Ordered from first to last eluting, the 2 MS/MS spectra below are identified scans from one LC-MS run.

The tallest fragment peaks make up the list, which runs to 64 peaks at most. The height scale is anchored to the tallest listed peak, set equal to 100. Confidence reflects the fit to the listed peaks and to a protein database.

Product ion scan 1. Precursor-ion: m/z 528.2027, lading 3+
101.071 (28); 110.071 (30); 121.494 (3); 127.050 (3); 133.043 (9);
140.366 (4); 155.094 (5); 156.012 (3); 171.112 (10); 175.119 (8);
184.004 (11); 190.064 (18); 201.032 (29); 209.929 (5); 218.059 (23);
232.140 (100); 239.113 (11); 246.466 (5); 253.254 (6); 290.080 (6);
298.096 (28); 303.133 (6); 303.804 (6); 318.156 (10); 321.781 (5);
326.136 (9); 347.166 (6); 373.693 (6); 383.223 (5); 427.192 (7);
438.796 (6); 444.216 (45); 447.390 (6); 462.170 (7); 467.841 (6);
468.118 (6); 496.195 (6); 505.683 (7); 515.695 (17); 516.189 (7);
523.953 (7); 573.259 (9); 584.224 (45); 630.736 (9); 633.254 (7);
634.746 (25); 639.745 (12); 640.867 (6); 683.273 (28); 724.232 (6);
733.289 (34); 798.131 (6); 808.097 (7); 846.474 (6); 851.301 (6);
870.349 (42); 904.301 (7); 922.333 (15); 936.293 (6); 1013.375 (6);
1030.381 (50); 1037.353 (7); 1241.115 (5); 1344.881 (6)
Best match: GC[Carbamidomethyl]PTHC[Carbamidomethyl]HC[Carbamidomethyl]EPDGR (confidence 99%)
Mods: carbamidomethylation on C2, carbamidomethylation on C6 and carbamidomethylation on C8; Elemental formula: C60H91N23O22S3; Theoretical neutral mass: 1581.5871 Da; Backbone bonds with an ion: 11 of 12; Neutral mass: 1581.586 Da
Marked peaks: y2 = 232.14 | y8 = 1030.38 | y4 = 444.22 | y9 2+ = 584.22 | y7 = 870.35 | y6 = 733.29 | immonium H = 110.07 | y11 2+ = 683.27 | HC[Carbamidomethyl] internal = 298.10 | y10 2+ = 634.75 | b2 = 218.06 | a2 = 190.06 | y8 2+ = 515.70 | TH internal = 239.11 | y5 = 573.26 | immonium C(cam) = 133.04 | y1 = 175.12 | y4-NH3 = 427.19 | PTHC[Carbamidomethyl]H internal = 633.25 | C[Carbamidomethyl]PTH internal = 496.20 | C[Carbamidomethyl]E internal = 290.08 | y3 = 347.17

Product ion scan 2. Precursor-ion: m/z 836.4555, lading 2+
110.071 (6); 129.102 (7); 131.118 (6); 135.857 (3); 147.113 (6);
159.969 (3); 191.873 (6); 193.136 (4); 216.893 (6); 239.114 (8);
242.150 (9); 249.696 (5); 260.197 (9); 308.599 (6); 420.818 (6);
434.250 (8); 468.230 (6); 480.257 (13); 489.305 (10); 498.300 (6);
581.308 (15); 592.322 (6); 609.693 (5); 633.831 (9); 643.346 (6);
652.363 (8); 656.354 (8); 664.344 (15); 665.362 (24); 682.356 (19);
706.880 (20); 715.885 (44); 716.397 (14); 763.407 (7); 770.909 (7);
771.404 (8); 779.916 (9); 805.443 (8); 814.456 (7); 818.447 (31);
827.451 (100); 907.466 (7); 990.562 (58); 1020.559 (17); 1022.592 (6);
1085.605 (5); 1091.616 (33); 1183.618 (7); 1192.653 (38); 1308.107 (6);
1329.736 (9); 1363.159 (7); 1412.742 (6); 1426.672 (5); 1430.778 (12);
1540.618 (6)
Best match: LQTHTTPQIYTQLK (confidence 99%)
Mods: none; Elemental formula: C75H122N20O23; Theoretical neutral mass: 1670.8992 Da; Backbone bonds with an ion: 11 of 13; Neutral mass: 1670.896 Da
Marked peaks: parent-H2O 2+ = 827.45 | y8 = 990.56 | y12 2+ = 715.89 | y10 = 1192.65 | y9 = 1091.62 | y11 2+ = 665.36 | y12-H2O 2+ = 706.88 | b6 = 682.36 | b9 = 1020.56 | b6-H2O = 664.34 | b5 = 581.31 | b4 = 480.26 | y12 = 1430.78 | y4 = 489.31 | y2 = 260.20 | y11 = 1329.74 | b2 = 242.15 | b11-H2O 2+ = 633.83 | y13 2+ = 779.92 | TH internal = 239.11 | y5 = 652.36 | y11-H2O 2+ = 656.35 | y13-NH3 2+ = 771.40 | y1-H2O = 129.10 | y13-H2O 2+ = 770.91 | b8 = 907.47 | b10 = 1183.62 | b13 2+ = 763.41 | y1 = 147.11 | immonium H = 110.07 | b12 = 1412.74

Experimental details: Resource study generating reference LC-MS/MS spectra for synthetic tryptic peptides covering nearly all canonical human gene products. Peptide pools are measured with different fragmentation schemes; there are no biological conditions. Experimental condition: run type: standard. How were the ions fragmented? By HCD. Sample: chemically synthesised peptides.